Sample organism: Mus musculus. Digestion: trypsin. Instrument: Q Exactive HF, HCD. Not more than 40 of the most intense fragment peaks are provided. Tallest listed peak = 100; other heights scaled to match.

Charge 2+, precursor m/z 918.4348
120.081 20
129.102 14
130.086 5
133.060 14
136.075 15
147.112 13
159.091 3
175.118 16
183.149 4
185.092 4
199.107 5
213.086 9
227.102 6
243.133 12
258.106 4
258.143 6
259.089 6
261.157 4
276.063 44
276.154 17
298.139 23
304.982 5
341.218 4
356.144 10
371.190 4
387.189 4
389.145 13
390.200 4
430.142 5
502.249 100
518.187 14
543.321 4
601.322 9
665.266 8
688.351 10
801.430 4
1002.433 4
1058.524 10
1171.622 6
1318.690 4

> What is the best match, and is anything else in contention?
1) DC(+57.02)LEFIEQLSVPEEK	99%

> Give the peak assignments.
y1 (147.112) | y2 (276.154) | y4 (502.249) | y5 (601.322) | y6 (688.351) | y7 (801.430) | y9 (1058.524) | y10 (1171.622) | y11 (1318.690) | b2 (276.063) | b3 (389.145) | b4 (518.187) | b5 (665.266) | y1-H2O (129.102) | y1-NH3 (130.086) | y2-H2O (258.143) | y3-H2O (387.189) | internal PE-CO (199.107) | internal PE (227.102) | internal LE (243.133) | internal EQ (258.106) | internal EE (259.089) | internal FI (261.157) | internal PEE (356.144) | internal IEQ (371.190) | internal LEF (390.200) | imm F (120.081)